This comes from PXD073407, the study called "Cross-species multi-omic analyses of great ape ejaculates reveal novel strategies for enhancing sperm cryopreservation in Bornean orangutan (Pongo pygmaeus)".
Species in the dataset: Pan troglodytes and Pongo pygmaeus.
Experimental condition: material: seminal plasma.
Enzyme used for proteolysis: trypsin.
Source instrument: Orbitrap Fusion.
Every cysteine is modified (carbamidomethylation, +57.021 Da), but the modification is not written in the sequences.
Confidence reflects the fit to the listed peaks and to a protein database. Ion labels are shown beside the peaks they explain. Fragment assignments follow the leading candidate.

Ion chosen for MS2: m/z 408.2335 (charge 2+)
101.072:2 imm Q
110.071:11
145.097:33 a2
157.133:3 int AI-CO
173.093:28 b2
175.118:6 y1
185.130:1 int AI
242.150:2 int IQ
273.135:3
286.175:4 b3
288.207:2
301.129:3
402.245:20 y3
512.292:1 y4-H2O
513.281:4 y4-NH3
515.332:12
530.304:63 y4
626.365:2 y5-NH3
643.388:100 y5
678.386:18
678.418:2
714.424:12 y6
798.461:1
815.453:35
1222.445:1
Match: TAIQNLR
Estimated probability: 70%
Lower-ranked matches: TALQNLR, 15%
Leucine and isoleucine cannot be told apart here.
Neutral mass: 814.452 Da